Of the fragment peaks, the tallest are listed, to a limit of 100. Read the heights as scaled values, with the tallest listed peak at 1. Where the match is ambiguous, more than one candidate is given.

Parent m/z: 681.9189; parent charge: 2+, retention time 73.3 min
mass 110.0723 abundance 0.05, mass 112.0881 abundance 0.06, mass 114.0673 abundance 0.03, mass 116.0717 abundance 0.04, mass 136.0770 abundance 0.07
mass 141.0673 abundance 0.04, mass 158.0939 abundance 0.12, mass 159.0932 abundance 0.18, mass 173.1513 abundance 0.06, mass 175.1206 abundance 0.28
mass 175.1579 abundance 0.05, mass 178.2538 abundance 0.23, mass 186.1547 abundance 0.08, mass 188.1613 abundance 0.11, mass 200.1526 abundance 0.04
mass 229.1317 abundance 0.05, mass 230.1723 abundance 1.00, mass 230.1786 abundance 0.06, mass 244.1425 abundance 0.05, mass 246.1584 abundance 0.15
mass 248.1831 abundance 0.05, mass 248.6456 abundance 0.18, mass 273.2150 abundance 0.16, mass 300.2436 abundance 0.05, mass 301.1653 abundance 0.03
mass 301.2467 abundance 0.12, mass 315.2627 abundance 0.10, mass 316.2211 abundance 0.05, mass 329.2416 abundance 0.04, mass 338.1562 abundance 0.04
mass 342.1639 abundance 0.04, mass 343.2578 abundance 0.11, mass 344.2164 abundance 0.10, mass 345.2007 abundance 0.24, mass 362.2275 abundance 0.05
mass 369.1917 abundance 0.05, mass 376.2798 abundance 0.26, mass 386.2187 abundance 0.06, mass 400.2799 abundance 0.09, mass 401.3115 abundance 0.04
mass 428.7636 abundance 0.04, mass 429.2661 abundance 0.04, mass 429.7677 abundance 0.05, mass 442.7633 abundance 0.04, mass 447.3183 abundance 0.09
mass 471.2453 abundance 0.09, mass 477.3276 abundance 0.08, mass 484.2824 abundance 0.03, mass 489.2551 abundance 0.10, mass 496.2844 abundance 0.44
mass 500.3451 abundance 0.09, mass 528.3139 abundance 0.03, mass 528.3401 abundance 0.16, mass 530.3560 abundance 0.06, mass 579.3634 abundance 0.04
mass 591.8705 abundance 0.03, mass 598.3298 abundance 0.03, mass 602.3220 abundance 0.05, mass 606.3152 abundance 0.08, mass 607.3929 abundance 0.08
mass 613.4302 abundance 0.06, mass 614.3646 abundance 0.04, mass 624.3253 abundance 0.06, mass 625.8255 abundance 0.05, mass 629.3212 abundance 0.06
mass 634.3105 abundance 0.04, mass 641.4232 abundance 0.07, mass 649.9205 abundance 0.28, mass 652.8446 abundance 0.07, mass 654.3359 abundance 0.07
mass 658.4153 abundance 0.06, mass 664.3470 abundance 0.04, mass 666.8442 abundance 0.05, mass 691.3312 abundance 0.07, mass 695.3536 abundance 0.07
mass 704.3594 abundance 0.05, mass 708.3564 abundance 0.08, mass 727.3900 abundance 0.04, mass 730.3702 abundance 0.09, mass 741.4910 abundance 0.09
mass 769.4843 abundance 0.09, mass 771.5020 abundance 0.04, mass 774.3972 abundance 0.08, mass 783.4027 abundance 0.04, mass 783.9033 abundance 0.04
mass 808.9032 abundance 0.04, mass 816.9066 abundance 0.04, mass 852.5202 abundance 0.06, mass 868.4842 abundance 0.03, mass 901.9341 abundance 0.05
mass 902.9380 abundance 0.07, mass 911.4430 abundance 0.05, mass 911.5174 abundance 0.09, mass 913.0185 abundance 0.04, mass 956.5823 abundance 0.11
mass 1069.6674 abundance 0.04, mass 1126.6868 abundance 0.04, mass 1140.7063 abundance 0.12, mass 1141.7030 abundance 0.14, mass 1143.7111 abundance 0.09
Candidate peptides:
1. [TMT6plex]-LGQLQM[Oxidation]AK[TMT6plex]: good, 90%
Error: +9.2 ppm
Matched intensity: 31%
Bond coverage: 7 of 7
Protein match: 3'-5' exonuclease DinG (dinG, B8FZZ1)
Location: 257-264
Protein's organism: Desulfitobacterium hafniense
Order not shown by the fragments: none
Labelled peaks:
mz,ion
230.1723,intact tag
315.2627,a1
343.2578,b1
376.2798,y1
400.2799,b2
447.3183,y2
500.3451,a3
528.3401,b3
530.3560,y3-CH4SO
613.4302,a4
641.4232,b4
649.9205,p-CH4SO++
658.4153,y4-CH4SO
741.4910,a5
769.4843,b5
771.5020,y5-CH4SO
852.5202,b6-CH4SO
956.5823,y7-CH4SO

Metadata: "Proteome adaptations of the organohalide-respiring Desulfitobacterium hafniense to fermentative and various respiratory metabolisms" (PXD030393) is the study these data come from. Taxonomy: Desulfitobacterium hafniense DCB-2. Sample conditions: strain: DCB-2; material: cells; extract: OFF-Gel peptide fraction; fraction: 12. Proteolytic enzyme: trypsin. How were the spectra acquired? On Orbitrap Fusion Lumos, using HCD.